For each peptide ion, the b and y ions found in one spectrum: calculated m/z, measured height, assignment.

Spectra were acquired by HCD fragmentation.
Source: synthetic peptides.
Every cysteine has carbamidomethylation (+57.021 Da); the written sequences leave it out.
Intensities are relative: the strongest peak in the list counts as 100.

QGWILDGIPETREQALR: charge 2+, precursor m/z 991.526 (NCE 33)
(175.119,10) [y1]
(186.087,2) [b2]
(372.167,9) [b3]
(485.251,3) [b4]
(487.299,5) [y4]
(550.296,6) [y9++]
(598.335,1) [b5]
(616.341,2) [y5]
(635.349,100) [y11++]
(692.863,2) [y12++]
(713.362,3) [b6]
(749.405,1) [y13++]
(770.383,1) [b7]
(805.947,1) [y14++]
(873.490,4) [y7]
(883.467,1) [b8]
(898.986,2) [y15++]
(927.497,1) [y16++]
(1099.585,4) [y9]
(1269.691,6) [y11]

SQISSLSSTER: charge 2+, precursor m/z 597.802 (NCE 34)
(175.119,10) [y1]
(216.098,100) [b2]
(304.162,1) [y2]
(329.182,10) [b3]
(405.209,2) [y3]
(416.214,2) [b4]
(492.241,7) [y4]
(579.273,23) [y5]
(692.357,15) [y6]
(779.389,28) [y7]
(866.421,99) [y8]
(979.505,69) [y9]

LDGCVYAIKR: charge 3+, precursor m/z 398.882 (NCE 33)
(175.119,30) [y1]
(229.118,7) [b2]
(244.171,4) [y4++]
(286.140,1) [b3]
(303.214,13) [y2]
(325.703,7) [y5++]
(375.237,4) [y6++]
(416.298,16) [y3]
(455.252,6) [y7++]
(483.763,8) [y8++]
(487.335,47) [y4]
(541.277,6) [y9++]
(650.398,100) [y5]
(749.467,41) [y6]
(909.497,4) [y7]

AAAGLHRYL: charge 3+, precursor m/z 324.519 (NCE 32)
(132.102,3) [y1]
(136.074,22) [Y immonium]
(143.081,36) [b2]
(294.666,65) [y4++]
(295.165,49) [y2]
(351.208,13) [y5++]
(379.719,18) [y6++]
(415.238,10) [y7++]
(451.266,43) [y3]
(588.325,100) [y4]
(701.409,11) [y5]
(758.431,38) [y6]
(829.468,6) [y7]

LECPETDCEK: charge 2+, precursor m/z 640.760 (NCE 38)
(147.113,8) [y1]
(243.134,48) [b2]
(276.155,6) [y2]
(403.165,13) [b3]
(436.186,40) [y3]
(439.682,28) [y7++]
(519.697,10) [y8++]
(551.213,25) [y4]
(652.261,48) [y5]
(781.303,29) [y6]
(878.356,100) [y7]
(1038.387,20) [y8]
(1167.429,2) [y9]

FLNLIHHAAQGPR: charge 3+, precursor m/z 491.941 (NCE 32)
(175.119,2) [y1]
(261.160,17) [b2]
(272.172,2) [y2]
(329.193,7) [y3]
(368.696,25) [y7++]
(375.203,9) [b3]
(437.226,61) [y8++]
(457.252,5) [y4]
(488.287,2) [b4]
(493.768,26) [y9++]
(528.289,18) [y5]
(550.310,19) [y10++]
(599.326,55) [y6]
(607.331,100) [y11++]
(663.873,42) [y12++]
(736.385,70) [y7]
(873.444,47) [y8]
(986.528,8) [y9]

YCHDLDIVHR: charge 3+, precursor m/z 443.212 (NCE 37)
(156.593,14) [y2++]
(175.119,100) [y1]
(206.127,8) [y3++]
(288.597,8) [b4++]
(312.178,97) [y2]
(324.101,6) [b2]
(402.653,2) [b6++]
(411.246,97) [y3]
(461.160,18) [b3]
(502.767,7) [y8++]
(524.330,52) [y4]
(576.187,32) [b4]
(639.357,32) [y5]
(689.271,9) [b5]
(752.441,23) [y6]
(804.298,27) [b6]
(867.468,38) [y7]

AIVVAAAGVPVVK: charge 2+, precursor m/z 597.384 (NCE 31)
(147.113,7) [y1]
(185.128,68) [b2]
(246.181,12) [y2]
(284.197,86) [b3]
(370.737,1) [y8++]
(383.265,23) [b4]
(406.255,1) [y9++]
(442.302,100) [y4]
(454.302,15) [b5]
(455.790,1) [y10++]
(525.340,13) [b6]
(541.371,8) [y5]
(596.377,5) [b7]
(598.392,49) [y6]
(653.398,7) [b8]
(669.429,46) [y7]
(740.466,57) [y8]
(752.466,2) [b9]
(811.504,82) [y9]
(910.572,42) [y10]
(1009.640,15) [y11]

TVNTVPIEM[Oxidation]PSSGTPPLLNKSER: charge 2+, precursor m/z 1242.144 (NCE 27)
(315.166,8) [b3]
(416.214,23) [b4]
(515.282,15) [b5]
(985.007,100) [y18++]
(1034.541,8) [y19++]
(1053.605,38) [y9]
(1142.086,15) [y21++]
(1482.791,31) [y14]
(1969.006,31) [y18]

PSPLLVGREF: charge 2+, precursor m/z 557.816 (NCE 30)
(166.086,6) [y1]
(185.092,32) [b2]
(282.145,2) [b3]
(395.229,11) [b4]
(451.230,2) [y3]
(465.774,100) [y8++]
(508.251,29) [y4]
(508.313,4) [b5]
(509.290,8) [y9++]
(607.320,47) [y5]
(720.404,61) [y6]
(833.488,20) [y7]
(930.541,57) [y8]
(1017.573,13) [y9]

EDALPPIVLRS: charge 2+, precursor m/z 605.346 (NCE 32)
(106.050,2) [y1]
(245.077,16) [b2]
(316.114,31) [b3]
(342.724,10) [y6++]
(375.235,2) [y3]
(391.250,51) [y7++]
(429.198,2) [b4]
(474.303,4) [y4]
(587.388,3) [y5]
(684.440,17) [y6]
(781.493,100) [y7]
(894.577,4) [y8]
(965.614,2) [y9]

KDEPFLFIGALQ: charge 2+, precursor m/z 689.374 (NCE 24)
(147.076,100) [y1]
(244.129,6) [b2]
(260.160,35) [y2]
(331.198,7) [y3]
(373.172,8) [b3]
(388.219,17) [y4]
(439.226,4) [b7++]
(495.768,5) [b8++]
(501.303,21) [y5]
(524.279,22) [b9++]
(559.798,41) [b10++]
(616.340,21) [b11++]
(648.372,18) [y6]
(730.377,21) [b6]
(877.445,24) [b7]
(990.529,35) [b8]
(1047.551,12) [b9]
(1118.588,58) [b10]
(1231.672,43) [b11]